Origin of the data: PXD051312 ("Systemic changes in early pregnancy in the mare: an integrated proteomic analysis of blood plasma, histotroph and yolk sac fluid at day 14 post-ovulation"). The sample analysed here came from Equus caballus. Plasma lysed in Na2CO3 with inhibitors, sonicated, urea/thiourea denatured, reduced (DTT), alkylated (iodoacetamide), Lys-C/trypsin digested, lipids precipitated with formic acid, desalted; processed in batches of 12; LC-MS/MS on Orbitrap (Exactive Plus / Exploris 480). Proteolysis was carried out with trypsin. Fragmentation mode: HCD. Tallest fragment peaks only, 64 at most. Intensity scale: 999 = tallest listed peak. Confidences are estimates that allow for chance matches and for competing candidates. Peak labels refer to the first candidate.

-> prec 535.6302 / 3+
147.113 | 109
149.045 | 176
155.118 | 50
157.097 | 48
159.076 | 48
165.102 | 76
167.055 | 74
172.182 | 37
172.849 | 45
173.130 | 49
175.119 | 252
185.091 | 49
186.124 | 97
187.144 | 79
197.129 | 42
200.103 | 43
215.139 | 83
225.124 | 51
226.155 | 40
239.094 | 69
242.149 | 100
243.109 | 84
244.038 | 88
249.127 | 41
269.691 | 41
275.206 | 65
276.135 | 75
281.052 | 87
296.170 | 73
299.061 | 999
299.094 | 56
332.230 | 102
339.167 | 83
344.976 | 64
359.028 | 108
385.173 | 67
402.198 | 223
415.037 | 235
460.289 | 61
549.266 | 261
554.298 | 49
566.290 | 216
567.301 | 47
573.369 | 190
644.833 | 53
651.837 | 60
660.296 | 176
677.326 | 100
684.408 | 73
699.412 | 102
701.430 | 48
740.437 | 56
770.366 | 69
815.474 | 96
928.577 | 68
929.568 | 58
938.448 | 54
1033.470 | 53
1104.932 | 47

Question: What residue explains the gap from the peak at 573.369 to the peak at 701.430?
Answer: The peaks are 128.061 apart, matching glutamine (Q) with residue mass 128.059.

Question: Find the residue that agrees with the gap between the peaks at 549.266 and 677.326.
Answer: The peaks are 128.060 apart, matching glutamine (Q) with residue mass 128.059.

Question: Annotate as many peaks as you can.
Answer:
y1	147.11
y2	275.21
y3	332.23
b6^2+	339.17
b4-17	385.17
b4	402.20
y4	460.29
b5	549.27
y5	573.37
b6-17	660.30
b6	677.33
y6-17	684.41
y6	701.43
y7	815.47

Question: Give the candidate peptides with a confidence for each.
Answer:
1. KASDFQLNQLQGKK	99%